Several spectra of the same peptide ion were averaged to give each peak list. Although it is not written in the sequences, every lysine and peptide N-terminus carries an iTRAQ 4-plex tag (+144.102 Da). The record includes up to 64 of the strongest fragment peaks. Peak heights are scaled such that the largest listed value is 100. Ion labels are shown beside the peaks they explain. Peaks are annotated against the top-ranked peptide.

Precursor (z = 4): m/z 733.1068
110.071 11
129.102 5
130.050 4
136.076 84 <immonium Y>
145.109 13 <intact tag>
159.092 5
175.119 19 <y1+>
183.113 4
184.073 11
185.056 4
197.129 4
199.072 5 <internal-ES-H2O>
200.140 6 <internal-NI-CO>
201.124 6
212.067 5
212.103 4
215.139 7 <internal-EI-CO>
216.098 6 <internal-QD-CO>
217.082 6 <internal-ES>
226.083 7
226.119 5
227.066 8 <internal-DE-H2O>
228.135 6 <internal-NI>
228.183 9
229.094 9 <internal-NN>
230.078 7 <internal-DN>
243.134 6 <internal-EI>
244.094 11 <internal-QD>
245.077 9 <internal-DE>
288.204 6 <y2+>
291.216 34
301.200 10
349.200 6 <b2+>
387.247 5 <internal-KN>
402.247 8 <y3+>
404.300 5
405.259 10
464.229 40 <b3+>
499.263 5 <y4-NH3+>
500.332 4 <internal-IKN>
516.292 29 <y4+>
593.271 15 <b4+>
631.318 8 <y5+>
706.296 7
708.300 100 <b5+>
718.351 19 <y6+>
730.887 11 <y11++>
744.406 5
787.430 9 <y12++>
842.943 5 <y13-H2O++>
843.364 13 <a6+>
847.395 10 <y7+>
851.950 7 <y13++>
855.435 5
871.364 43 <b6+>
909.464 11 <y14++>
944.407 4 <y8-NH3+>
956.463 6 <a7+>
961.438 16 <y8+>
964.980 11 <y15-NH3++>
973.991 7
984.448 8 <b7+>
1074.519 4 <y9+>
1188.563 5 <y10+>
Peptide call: GFDEDYIQDEIKNINESDNNIR
Certainty: 99%
Molecular formula: C119[13C]6H193N33[15N]2O46; Monoisotopic mass: 2928.3981 Da; Intensity explained: 78%; Cleavages seen: 20 of 21; Order not fixed by the main ion series: G1-F2

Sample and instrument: The sample derives from Plasmodium falciparum. Fragmentation technique: HCD.